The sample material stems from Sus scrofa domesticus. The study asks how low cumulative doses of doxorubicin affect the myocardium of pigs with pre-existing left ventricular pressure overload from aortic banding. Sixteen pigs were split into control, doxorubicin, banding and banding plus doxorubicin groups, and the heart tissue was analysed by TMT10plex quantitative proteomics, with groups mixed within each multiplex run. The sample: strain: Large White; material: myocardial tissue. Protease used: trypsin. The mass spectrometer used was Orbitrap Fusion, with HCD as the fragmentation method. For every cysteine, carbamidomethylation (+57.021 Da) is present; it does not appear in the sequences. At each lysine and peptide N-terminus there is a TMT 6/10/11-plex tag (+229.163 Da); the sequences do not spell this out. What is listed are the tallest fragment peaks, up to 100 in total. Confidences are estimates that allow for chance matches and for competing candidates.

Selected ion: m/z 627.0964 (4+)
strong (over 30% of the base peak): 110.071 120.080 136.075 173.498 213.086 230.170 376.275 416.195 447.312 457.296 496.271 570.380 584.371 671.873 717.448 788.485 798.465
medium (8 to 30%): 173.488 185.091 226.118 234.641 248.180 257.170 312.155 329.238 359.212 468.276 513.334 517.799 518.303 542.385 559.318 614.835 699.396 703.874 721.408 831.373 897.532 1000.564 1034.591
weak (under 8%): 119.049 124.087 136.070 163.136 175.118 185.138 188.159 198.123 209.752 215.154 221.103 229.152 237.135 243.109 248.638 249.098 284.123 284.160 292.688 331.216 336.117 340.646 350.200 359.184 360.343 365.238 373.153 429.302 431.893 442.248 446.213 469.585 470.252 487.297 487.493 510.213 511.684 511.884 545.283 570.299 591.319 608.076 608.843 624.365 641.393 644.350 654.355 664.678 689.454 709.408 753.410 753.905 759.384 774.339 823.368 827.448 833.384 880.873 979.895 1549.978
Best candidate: VQIFAPDVPQM[Oxidation]HVVDHAK
P(correct): 99%
Theoretical neutral mass: 2504.3615 Da
Explained intensity: 65%
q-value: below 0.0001
Order not shown by the fragments: P6-D7, P9-Q10
Assigned peaks:
m/z 110.07: imm H
m/z 120.08: imm F
m/z 185.09: int PD-CO
m/z 198.12: int PQ-CO
m/z 213.09: int PD
m/z 226.12: int PQ
m/z 230.17: cleaved tag
m/z 237.14: int HV
m/z 284.12: int APD
m/z 292.69: y3(2+)
m/z 312.16: int PDV
m/z 329.24: b1
m/z 350.20: y4(2+)
m/z 373.15: int PQM[Oxidation]
m/z 376.28: y1
m/z 429.30: a2
m/z 447.31: y2
m/z 457.30: b2
m/z 469.59: y10(3+)
m/z 510.21: int PQM[Oxidation]H
m/z 517.80: y7(2+)
m/z 518.30: y7(2+) M+1
m/z 542.39: a3
m/z 559.32: y8-CH4SO(2+)
m/z 570.38: b3
m/z 584.37: y3
m/z 591.32: y8(2+)
m/z 671.87: y10-CH4SO(2+)
m/z 689.45: a4
m/z 699.40: y4
m/z 703.87: y10(2+)
m/z 717.45: b4
m/z 721.41: y11-CH4SO(2+)
m/z 753.41: y11(2+)
m/z 753.91: y11(2+) M+1
m/z 788.49: b5
m/z 798.47: y5
m/z 897.53: y6
m/z 1000.56: b7
m/z 1034.59: y7